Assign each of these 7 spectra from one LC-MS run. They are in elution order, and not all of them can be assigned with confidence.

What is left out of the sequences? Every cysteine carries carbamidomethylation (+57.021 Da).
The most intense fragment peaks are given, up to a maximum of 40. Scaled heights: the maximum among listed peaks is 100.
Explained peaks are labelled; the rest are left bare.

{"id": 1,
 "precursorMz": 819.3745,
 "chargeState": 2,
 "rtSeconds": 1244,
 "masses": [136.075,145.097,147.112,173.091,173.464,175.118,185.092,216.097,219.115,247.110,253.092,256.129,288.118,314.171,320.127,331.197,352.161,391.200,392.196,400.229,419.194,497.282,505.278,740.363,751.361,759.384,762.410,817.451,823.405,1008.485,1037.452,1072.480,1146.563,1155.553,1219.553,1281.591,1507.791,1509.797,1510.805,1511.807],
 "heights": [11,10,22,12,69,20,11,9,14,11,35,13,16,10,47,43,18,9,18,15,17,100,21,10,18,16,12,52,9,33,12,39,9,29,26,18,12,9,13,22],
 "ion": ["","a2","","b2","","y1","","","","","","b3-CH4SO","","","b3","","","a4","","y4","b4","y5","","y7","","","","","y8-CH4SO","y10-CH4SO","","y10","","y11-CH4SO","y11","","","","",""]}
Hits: {"TAM[Oxidation]VFGQM[Oxidation]NEPPGAR": "98%"}
Calculated mass: 1636.7338 Da
Cleavages seen: 8 of 14
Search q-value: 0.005

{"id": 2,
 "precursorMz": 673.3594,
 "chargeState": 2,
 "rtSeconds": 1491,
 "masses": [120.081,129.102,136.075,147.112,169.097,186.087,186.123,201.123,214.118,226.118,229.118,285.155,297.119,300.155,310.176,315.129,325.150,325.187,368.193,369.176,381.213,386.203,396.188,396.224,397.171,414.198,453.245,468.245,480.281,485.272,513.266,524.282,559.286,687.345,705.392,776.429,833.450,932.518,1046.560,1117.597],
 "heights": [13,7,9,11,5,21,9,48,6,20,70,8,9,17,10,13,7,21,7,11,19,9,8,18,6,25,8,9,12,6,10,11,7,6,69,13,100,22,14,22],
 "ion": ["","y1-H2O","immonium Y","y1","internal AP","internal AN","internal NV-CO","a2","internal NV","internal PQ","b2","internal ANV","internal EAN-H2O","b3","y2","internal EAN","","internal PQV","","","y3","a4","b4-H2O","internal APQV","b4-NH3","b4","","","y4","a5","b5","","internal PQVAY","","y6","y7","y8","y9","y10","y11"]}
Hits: {"VEANVGAPQVAYK": "99%"}
Calculated mass: 1344.7038 Da
Cleavages seen: 10 of 12
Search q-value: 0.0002

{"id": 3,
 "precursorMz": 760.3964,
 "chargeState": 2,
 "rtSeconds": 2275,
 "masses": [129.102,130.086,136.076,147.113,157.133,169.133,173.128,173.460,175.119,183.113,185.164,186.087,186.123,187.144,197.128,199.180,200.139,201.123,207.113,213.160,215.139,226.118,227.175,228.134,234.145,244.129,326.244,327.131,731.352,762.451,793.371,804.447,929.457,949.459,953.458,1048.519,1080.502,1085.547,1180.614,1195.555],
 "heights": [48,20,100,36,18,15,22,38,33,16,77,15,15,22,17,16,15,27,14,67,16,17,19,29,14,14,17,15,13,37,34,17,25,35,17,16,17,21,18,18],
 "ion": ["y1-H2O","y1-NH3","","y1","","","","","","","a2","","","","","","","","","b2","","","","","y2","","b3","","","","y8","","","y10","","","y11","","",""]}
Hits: {"IVLNMGVGDATTNSK": "99%"}
Calculated mass: 1518.7712 Da
Cleavages seen: 7 of 14
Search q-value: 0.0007

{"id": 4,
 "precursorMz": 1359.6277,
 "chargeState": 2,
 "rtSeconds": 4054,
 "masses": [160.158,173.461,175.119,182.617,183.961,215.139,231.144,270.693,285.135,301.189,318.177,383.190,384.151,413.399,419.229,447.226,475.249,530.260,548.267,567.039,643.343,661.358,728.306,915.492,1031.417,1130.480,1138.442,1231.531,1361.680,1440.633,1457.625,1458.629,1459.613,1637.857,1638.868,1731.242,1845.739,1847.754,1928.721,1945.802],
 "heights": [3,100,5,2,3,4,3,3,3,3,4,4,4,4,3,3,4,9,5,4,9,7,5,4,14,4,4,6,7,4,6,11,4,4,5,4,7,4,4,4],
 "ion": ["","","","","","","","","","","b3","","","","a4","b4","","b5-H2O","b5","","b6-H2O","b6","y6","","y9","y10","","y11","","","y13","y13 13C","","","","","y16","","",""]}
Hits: {"LGFETIIVNCNPETVSTDYDTSDK": "90%"}
Calculated mass: 2717.2378 Da
Cleavages seen: 10 of 23
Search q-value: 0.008

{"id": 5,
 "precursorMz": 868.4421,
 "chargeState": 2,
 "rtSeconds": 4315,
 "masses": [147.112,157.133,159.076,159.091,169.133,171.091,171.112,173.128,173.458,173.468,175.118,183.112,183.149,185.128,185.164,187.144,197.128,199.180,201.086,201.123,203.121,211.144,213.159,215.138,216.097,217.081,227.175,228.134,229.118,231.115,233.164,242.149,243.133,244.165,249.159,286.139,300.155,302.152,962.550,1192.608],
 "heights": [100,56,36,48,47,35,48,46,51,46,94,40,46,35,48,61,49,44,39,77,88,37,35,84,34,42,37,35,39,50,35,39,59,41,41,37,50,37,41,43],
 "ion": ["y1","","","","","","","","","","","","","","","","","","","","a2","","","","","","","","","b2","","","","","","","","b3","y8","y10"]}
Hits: {"MVAELDDPYILITDK": "60%"}

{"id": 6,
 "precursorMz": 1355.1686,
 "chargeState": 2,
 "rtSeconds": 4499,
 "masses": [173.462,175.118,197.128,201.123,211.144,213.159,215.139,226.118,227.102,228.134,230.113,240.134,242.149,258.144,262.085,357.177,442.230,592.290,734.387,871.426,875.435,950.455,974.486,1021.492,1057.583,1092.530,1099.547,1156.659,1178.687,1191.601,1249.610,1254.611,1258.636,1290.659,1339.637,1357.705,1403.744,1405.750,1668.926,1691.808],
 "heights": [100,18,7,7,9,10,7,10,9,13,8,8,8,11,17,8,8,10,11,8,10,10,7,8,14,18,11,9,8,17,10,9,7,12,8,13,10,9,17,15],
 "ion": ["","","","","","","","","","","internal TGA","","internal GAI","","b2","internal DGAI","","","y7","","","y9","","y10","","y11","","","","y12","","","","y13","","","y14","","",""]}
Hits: {"NM[Oxidation]ITGAAQM[Oxidation]DGAILVVAATDGVMAQTK": "90%"}
Calculated mass: 2708.3183 Da
Cleavages seen: 8 of 26
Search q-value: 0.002

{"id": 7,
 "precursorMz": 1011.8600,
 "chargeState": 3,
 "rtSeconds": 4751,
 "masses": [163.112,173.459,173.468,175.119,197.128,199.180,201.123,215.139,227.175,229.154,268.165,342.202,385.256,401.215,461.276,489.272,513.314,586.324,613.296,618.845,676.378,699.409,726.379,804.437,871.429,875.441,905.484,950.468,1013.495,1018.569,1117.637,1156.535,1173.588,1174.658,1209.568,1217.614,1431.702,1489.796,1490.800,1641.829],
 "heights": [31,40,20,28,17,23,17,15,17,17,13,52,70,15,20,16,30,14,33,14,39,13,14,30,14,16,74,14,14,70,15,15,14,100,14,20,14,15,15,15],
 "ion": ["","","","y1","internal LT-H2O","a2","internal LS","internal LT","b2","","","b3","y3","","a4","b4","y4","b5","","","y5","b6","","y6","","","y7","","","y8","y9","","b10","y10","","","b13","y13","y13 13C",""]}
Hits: {"IIDFPLSNCINSGIDTVGVLTQYQPLR": "99%"}
Calculated mass: 3032.5641 Da
Cleavages seen: 17 of 26
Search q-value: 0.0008

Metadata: The protein sample was treated with trypsin for digestion. The fragmentation method was HCD, and the measurements were made on Orbitrap Fusion.